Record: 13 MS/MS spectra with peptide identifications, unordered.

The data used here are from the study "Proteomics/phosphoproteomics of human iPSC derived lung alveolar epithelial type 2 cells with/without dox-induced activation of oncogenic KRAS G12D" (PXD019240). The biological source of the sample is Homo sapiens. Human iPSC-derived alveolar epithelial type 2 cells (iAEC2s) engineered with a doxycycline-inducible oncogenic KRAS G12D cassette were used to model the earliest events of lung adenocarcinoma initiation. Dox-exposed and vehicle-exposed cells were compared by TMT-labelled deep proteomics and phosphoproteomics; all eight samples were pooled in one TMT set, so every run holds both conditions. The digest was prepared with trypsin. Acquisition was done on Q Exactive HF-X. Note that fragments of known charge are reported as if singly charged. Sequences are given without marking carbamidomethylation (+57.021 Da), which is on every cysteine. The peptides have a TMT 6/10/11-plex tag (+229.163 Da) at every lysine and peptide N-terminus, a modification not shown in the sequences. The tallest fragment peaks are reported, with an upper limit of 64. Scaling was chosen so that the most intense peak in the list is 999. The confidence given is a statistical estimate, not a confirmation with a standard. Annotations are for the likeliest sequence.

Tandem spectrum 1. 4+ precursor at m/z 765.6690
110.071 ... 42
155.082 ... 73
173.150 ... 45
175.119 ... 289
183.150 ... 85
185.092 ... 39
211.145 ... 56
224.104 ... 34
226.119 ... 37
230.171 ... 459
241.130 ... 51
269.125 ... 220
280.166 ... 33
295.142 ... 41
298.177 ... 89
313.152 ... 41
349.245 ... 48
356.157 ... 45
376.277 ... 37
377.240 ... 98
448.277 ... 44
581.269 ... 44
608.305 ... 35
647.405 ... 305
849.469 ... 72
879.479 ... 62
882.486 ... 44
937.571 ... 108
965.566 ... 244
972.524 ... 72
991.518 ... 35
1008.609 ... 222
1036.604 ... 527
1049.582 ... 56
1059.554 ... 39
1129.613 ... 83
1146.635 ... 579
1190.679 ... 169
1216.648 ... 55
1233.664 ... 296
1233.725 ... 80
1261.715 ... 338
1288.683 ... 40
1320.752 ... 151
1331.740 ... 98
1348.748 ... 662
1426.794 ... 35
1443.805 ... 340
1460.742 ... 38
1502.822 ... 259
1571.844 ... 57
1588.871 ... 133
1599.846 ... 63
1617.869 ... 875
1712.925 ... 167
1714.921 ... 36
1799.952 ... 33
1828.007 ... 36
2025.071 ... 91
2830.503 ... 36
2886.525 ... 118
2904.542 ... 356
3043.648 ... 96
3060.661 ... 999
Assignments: 1348.748: b9, 1146.635: y8, 1036.604: b5, 230.171: tag ion, 1443.805: y11, 1261.715: b8, 647.405: y3, 1233.664: y9, 175.119: y1, 1502.822: b11, 965.566: b4, 1008.609: a5, 269.125: internal PGN, 1190.679: b7, 1320.752: a9, 937.571: a4, 377.240: b1, 298.177: internal PLS, 183.150: internal PL-CO, 1129.613: y8-NH3, 1233.725: a8, 155.082: internal PG, 849.469: y5, 1599.846: b12-NH3, 1049.582: y7, 211.145: internal PL, 1216.648: y9-NH3, 349.245: a1, 356.157: internal SPGN, 448.277: b2, 313.152: internal PGAS, 185.092: internal SP, 226.119: internal APG, 608.305: b3, 280.166: internal PLS-H2O
Assignment: FACKAPGASPGNPLSPSLSDKDR
ID confidence: very strong
Alternative assignments: none close

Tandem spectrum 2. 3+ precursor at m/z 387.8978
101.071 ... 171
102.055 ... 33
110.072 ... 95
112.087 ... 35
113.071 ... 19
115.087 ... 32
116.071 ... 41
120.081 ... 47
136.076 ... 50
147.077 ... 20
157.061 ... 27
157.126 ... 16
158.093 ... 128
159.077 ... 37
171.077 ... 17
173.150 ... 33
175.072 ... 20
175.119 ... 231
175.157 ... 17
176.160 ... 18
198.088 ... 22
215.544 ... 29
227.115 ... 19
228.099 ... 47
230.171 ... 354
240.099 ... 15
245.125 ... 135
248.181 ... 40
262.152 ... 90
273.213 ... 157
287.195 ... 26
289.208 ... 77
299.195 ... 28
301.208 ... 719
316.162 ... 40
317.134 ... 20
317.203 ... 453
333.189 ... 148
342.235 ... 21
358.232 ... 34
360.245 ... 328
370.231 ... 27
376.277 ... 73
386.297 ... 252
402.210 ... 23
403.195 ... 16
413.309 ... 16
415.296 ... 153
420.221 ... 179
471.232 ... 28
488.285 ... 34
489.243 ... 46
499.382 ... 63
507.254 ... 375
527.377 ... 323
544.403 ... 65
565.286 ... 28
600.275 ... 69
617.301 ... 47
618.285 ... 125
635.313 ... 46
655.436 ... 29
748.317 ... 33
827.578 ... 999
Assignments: 301.208: b1, 507.254: y5, 230.171: tag ion, 527.377: b3, 386.297: a2, 175.119: y1, 420.221: y4, 101.071: Imm-Q, 273.213: a1, 333.189: y3, 245.125: y2-NH3, 158.093: y1-NH3, 618.285: y6-NH3, 262.152: y2, 499.382: a3, 617.301: y6-H2O, 635.313: y6, 489.243: y5-H2O, 316.162: y3-NH3, 159.077: internal SA, 112.087: Imm-R-NH3, 655.436: b4, 157.061: internal SS-H2O, 402.210: y4-H2O, 175.072: internal SS, 147.077: internal SS-CO, 403.195: y4-NH3
Assignment: ALLQSSASR
ID confidence: very strong
Alternative assignments: none close

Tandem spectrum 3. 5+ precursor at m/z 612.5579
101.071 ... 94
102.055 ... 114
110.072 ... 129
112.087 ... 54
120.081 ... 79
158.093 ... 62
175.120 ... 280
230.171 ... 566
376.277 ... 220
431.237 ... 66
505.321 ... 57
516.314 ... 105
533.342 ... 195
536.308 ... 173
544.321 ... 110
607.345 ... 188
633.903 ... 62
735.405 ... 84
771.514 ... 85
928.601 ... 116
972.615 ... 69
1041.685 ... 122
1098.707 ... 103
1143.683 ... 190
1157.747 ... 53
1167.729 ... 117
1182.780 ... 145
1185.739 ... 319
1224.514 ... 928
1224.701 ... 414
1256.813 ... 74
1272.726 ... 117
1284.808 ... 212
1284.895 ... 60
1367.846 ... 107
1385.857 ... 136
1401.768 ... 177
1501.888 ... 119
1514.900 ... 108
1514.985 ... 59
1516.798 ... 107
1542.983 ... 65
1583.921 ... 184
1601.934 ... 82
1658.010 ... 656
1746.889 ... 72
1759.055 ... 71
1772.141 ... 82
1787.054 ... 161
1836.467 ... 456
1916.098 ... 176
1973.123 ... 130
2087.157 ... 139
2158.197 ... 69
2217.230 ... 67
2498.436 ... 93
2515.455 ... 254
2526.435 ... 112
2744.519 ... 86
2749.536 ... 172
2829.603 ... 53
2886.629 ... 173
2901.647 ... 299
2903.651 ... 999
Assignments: 1658.010: b10, 230.171: tag ion, 175.120: y1, 2515.455: b16, 533.342: b2, 1143.683: y8, 1401.768: y10, 1916.098: b12, 1787.054: b11, 1182.780: b6-NH3, 2087.157: b14, 1973.123: b13, 1272.726: y9, 102.055: Imm-E, 2526.435: y18, 544.321: y4, 1516.798: y11, 516.314: b2-NH3, 101.071: Imm-Q, 2498.436: b16-NH3, 120.081: Imm-F, 1746.889: y13, 1759.055: a11, 972.615: y6, 2158.197: b15, 2217.230: y15, 431.237: y3, 1542.983: b9, 158.093: y1-NH3, 1514.985: a9, 112.087: Imm-R-NH3
Assignment: FRPVLKLTEDEEGNAKLQQR
ID confidence: very strong
Alternative assignments: none close

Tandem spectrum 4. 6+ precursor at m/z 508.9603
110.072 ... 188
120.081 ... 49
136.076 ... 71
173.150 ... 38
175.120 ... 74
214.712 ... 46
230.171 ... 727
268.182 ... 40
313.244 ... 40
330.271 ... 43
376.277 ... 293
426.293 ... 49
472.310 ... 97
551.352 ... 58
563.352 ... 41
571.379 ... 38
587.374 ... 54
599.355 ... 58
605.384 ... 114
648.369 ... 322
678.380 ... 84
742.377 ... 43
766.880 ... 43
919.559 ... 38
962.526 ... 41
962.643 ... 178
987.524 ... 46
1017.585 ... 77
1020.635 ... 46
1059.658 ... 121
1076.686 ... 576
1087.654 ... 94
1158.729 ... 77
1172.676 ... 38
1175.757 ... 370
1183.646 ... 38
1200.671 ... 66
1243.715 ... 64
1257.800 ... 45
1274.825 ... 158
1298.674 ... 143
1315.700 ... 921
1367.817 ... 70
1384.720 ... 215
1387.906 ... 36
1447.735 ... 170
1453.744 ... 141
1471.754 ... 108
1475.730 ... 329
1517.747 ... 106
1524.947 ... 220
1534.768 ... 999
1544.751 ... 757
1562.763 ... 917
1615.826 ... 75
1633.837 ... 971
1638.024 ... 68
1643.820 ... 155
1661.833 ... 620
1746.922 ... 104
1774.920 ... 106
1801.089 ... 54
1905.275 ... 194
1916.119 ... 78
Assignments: 1534.768: a11, 1633.837: a12, 1315.700: b9, 1562.763: b11, 1544.751: b11-H2O, 230.171: tag ion, 1661.833: b12, 1076.686: y5, 1175.757: y6, 1475.730: b10, 648.369: b3, 376.277: y1, 962.643: y4, 1447.735: a10, 1274.825: y7, 1643.820: b12-H2O, 1298.674: b9-NH3, 1059.658: y5-NH3, 605.384: y3, 1774.920: b13, 1746.922: a13, 472.310: internal NK, 1158.729: y6-NH3, 1200.671: b8, 587.374: y3-H2O, 120.081: Imm-F, 987.524: b6-NH3, 1257.800: y7-NH3, 1183.646: b8-NH3, 571.379: internal VNK, 1172.676: a8, 1387.906: y8
Assignment: RFDAERPVDCSVIVVNKQTK
ID confidence: very strong
Alternative assignments: none close

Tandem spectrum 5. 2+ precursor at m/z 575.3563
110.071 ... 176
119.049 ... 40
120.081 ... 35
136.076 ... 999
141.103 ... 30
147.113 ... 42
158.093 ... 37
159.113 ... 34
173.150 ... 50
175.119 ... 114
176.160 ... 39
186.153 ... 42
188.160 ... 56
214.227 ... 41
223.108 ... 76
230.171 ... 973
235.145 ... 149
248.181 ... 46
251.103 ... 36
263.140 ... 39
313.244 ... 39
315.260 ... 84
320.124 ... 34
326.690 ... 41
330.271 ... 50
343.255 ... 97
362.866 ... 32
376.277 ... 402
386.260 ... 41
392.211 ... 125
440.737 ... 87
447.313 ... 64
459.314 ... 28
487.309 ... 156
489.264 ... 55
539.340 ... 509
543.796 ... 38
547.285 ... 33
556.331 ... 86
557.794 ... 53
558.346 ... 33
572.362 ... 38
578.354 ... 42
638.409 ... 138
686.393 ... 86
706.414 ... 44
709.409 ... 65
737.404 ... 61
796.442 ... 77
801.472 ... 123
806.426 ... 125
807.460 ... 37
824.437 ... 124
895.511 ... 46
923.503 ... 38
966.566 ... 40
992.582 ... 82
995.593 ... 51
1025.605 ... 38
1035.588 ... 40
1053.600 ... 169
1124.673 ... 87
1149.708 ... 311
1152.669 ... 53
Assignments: 230.171: tag ion, 376.277: y1, 1149.708: precursor, 343.255: b1, 315.260: a1, 447.313: y2, 706.414: y5, 578.354: y3, 572.362: b4, 807.460: y6
Assignment: ITGAMAK
ID confidence: strong
Alternative assignments: none close

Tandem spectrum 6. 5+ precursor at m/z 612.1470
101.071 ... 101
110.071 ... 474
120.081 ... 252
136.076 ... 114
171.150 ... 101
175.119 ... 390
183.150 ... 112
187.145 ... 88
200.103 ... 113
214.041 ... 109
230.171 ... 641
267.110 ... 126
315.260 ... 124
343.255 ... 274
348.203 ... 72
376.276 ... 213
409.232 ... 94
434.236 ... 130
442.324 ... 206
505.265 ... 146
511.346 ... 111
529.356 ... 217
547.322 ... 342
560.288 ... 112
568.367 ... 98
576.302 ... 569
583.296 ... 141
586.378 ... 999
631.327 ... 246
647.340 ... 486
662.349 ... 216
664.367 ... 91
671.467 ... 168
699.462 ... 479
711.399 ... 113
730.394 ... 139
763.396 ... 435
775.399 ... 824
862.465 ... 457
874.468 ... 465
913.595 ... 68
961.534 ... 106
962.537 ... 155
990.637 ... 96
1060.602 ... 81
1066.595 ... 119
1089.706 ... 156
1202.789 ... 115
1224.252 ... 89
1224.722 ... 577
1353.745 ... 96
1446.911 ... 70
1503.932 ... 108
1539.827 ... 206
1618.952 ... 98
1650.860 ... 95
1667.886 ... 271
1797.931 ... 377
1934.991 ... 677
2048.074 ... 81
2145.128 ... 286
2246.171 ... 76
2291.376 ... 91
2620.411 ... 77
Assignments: 586.378: b4, 230.171: tag ion, 699.462: b5, 110.071: Imm-H, 175.119: y1, 343.255: b1, 1667.886: y12, 529.356: b3, 442.324: b2, 1539.827: y11, 671.467: a5, 583.296: y5, 315.260: a1, 511.346: b3-H2O, 961.534: b22+++, 101.071: Imm-Q, 568.367: b4-H2O, 1353.745: y10, 1650.860: y12-NH3, 409.232: y3, 348.203: internal PIH, 913.595: b7
Assignment: IVSGIITPIHEQWEKANVSSPHR
ID confidence: very strong
Alternative assignments: none close

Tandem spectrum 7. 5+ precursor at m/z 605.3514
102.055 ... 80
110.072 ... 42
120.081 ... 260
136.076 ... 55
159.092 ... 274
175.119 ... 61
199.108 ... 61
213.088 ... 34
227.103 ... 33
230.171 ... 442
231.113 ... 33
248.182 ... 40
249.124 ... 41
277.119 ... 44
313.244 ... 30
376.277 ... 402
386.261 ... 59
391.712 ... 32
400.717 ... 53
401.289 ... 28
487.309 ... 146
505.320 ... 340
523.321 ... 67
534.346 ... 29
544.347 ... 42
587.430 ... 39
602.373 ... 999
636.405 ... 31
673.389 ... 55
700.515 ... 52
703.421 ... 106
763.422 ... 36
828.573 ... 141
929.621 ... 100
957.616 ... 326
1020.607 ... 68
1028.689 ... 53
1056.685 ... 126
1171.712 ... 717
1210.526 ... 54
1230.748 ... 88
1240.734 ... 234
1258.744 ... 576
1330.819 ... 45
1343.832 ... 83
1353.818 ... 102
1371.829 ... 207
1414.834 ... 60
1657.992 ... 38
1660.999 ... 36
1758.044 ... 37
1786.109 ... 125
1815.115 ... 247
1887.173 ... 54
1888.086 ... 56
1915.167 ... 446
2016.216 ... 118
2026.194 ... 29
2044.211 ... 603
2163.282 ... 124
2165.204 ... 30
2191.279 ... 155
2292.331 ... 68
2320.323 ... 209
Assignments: 602.373: y3, 1171.712: b6, 2044.211: b11, 1258.744: b7, 1915.167: b10, 230.171: tag ion, 376.277: y1, 505.320: y2, 957.616: b4, 159.092: Imm-W, 120.081: Imm-F, 1240.734: b7-H2O, 2320.323: b13, 1371.829: b8, 2191.279: b12, 487.309: y2-H2O, 828.573: b3, 1056.685: b5, 2163.282: a12, 2016.216: a11, 703.421: y4, 1353.818: b8-H2O, 929.621: a4, 1230.748: a7, 1343.832: a8, 102.055: Imm-E, 2292.331: a13, 199.108: internal TP, 673.389: internal WKE, 1887.173: a10, 1028.689: a5, 700.515: b2, 277.119: internal EF, 544.347: internal WK, 249.124: internal EF-CO, 587.430: b1, 763.422: internal KEFE, 227.103: internal PE, 2026.194: b11-H2O
Assignment: KLQEVDSLWKEFETPEK
ID confidence: very strong
Alternative assignments: none close

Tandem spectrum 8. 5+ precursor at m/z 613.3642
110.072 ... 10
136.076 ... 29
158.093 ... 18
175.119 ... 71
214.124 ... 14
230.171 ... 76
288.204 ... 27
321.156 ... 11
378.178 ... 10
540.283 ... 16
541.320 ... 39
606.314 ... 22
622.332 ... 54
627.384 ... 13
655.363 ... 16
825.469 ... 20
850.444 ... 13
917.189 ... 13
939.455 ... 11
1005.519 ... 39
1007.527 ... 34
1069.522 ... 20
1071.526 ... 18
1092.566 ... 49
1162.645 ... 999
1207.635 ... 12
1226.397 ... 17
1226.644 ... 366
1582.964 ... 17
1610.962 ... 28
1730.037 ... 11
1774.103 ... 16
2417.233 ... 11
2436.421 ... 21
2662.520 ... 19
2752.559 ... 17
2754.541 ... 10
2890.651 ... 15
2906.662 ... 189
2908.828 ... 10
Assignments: 230.171: tag ion, 175.119: y1, 136.076: Imm-Y, 1610.962: b9, 288.204: y2, 2436.421: b14, 2662.520: b16, 158.093: y1-NH3, 1582.964: a9, 627.384: y5, 110.072: Imm-H
Assignment: SKEAQKGGHFYSAKPEILR
ID confidence: strong
Alternative assignments: none close

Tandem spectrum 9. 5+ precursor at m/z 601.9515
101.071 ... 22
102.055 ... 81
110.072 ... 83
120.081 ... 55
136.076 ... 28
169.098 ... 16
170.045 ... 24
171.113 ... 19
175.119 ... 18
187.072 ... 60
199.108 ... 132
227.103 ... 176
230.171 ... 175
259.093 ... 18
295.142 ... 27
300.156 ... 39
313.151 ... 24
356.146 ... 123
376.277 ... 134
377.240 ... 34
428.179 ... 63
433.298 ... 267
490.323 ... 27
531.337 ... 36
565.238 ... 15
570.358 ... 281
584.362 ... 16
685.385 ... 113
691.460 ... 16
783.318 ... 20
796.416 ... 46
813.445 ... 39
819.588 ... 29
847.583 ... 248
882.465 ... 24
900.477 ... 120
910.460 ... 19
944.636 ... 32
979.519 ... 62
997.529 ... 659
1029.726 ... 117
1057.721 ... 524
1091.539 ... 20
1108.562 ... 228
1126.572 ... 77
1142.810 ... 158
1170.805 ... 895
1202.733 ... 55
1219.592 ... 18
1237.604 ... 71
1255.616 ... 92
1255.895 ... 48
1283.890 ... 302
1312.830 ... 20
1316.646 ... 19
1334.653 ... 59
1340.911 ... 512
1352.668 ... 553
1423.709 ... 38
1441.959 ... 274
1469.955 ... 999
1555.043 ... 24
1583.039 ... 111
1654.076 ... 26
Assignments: 1469.955: b9, 1170.805: b6, 997.529: y7, 1352.668: y10, 1057.721: b5, 1340.911: b8, 1283.890: b7, 570.358: y3, 1441.959: a9, 433.298: y2, 847.583: b3, 1108.562: y8-H2O, 227.103: internal PE, 230.171: tag ion, 1142.810: a6, 376.277: y1, 199.108: internal PE-CO, 356.146: internal PEE, 900.477: y6, 1029.726: a5, 685.385: y4, 1583.039: b10, 1255.616: y9, 110.072: Imm-H, 102.055: Imm-E, 1126.572: y8, 1237.604: y9-H2O, 428.179: internal PSQD, 979.519: y7-H2O, 187.072: internal GE, 1334.653: y10-H2O, 120.081: Imm-F, 1255.895: a7, 796.416: y5-NH3, 300.156: internal IGE, 813.445: y5, 1423.709: y11, 377.240: b1, 944.636: b4, 819.588: a3, 295.142: internal PSQ-H2O, 490.323: b2, 1654.076: b11, 882.465: y6-H2O, 1555.043: a10, 313.151: internal PSQ, 101.071: Imm-Q, 171.113: internal IG, 259.093: internal EE, 169.098: internal AP, 565.238: internal PSQDH
Assignment: FLKPLLIGELAPEEPSQDHGK
ID confidence: very strong
Alternative assignments: none close

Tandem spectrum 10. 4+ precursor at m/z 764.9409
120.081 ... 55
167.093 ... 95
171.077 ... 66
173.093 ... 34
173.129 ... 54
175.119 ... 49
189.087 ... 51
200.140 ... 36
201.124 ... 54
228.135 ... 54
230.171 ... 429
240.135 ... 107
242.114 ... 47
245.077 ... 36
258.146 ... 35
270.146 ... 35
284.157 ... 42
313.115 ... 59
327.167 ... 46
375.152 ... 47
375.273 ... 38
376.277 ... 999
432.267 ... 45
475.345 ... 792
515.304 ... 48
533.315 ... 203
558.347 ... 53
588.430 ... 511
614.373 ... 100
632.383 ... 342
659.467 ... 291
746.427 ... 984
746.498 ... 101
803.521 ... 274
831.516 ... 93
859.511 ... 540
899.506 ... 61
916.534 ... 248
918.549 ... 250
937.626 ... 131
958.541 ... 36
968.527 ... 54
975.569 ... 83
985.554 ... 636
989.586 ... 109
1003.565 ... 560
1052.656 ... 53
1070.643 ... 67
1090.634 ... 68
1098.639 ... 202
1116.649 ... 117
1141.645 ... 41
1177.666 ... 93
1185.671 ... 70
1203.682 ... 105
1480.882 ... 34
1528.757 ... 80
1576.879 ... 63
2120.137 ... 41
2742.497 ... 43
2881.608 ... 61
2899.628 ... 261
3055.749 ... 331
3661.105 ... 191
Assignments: 376.277: y1, 230.171: tag ion, 937.626: y4, 1576.879: b11, 120.081: Imm-F, 558.347: b4, 1052.656: y5, 2120.137: b16, 1480.882: y9
Assignment: GTAVVNGEFKDLSLDDFKGK
ID confidence: strong
Alternative assignments: none close

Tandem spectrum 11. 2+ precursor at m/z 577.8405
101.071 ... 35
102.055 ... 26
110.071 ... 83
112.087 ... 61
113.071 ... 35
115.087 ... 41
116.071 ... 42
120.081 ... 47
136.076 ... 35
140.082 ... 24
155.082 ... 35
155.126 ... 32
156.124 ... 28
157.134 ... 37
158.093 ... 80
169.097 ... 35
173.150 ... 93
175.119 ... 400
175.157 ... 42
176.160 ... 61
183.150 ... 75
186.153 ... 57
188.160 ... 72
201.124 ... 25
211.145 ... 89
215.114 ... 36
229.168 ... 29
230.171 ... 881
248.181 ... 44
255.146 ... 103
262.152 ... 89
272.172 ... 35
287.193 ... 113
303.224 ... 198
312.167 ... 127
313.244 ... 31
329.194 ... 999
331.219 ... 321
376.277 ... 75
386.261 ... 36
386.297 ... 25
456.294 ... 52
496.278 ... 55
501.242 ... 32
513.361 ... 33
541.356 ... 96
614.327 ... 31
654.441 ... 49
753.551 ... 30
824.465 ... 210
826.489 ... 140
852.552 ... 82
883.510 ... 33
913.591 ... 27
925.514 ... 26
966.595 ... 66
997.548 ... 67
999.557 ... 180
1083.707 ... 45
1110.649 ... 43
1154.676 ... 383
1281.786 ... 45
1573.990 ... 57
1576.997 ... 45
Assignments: 329.194: y3, 230.171: tag ion, 175.119: y1, 1154.676: precursor, 331.219: b1, 824.465: y8, 303.224: a1, 826.489: b6, 312.167: y3-NH3, 255.146: y2-NH3, 541.356: b3, 211.145: internal PL, 158.093: y1-NH3, 183.150: internal PL-CO, 112.087: Imm-R-NH3, 496.278: internal PLLGD, 654.441: b4, 155.082: internal GP, 272.172: y2, 513.361: a3, 883.510: b7, 501.242: y5, 614.327: y6
Assignment: TPLLGDGPR
ID confidence: very strong
Alternative assignments: none close

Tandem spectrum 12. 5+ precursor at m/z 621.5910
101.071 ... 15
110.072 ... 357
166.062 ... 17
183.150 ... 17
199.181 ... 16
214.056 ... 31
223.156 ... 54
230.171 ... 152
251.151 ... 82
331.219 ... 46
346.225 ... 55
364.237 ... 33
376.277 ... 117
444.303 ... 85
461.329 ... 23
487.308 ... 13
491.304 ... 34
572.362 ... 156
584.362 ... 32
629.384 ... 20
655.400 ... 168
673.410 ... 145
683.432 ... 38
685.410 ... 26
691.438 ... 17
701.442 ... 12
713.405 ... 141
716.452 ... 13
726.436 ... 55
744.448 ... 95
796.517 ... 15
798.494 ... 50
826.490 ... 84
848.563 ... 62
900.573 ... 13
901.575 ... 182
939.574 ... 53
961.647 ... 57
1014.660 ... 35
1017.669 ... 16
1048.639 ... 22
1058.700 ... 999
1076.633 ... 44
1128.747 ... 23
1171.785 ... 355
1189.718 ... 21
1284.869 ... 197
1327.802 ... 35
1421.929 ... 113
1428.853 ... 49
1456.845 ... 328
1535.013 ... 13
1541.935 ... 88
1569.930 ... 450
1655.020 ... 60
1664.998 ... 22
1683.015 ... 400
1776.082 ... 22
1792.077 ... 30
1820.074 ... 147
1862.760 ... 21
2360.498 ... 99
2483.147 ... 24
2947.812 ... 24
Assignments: 1058.700: y5, 1569.930: b10, 1683.015: b11, 110.072: Imm-H, 1171.785: y6, 1456.845: b9, 1284.869: y7, 655.400: b4-H2O, 572.362: b3, 230.171: tag ion, 1820.074: b12, 673.410: b4, 713.405: internal PEKE, 376.277: y1, 1421.929: y8, 2360.498: y14, 744.448: b5, 1541.935: a10, 444.303: b2, 826.490: internal PEKEL, 251.151: internal IH, 848.563: y3, 1655.020: a11, 961.647: y4, 726.436: b5-H2O, 223.156: internal IH-CO, 939.574: internal PEKELI, 1428.853: a9, 331.219: b1, 683.432: internal PIKD, 1327.802: b8, 491.304: y2, 364.237: internal LIH, 584.362: internal PEK, 1792.077: a12, 1664.998: b11-H2O, 101.071: Imm-Q, 487.308: internal EK, 1535.013: y9, 716.452: a5
Assignment: TLQTAPEKELIHLLPIKDK
ID confidence: very strong
Alternative assignments: none close

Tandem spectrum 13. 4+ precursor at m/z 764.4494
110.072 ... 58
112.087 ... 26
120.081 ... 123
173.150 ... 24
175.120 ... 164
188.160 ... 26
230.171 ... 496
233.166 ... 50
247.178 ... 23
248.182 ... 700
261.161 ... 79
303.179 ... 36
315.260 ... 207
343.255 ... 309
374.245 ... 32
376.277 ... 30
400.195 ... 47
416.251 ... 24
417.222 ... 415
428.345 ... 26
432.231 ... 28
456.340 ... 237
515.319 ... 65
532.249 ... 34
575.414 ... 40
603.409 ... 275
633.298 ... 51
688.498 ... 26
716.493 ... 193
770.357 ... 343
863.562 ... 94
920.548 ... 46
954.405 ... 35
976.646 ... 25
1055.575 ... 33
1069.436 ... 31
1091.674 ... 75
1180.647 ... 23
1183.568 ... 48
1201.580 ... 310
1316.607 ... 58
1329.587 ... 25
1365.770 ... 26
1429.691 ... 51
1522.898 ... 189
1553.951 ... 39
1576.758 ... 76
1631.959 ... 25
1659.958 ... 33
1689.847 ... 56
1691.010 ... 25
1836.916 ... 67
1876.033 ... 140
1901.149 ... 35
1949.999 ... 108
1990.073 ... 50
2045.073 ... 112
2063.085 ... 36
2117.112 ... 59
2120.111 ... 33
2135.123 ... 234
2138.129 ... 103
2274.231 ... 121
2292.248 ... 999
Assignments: 230.171: tag ion, 120.081: Imm-F, 515.319: b2, 110.072: Imm-H, 920.548: y6, 1553.951: y9, 1901.149: y12, 1055.575: b7, 376.277: y1, 1691.010: y10, 416.251: b1
Assignment: WVPSLNEVPLHYLKPNSFVK
ID confidence: strong
Alternative assignments: none close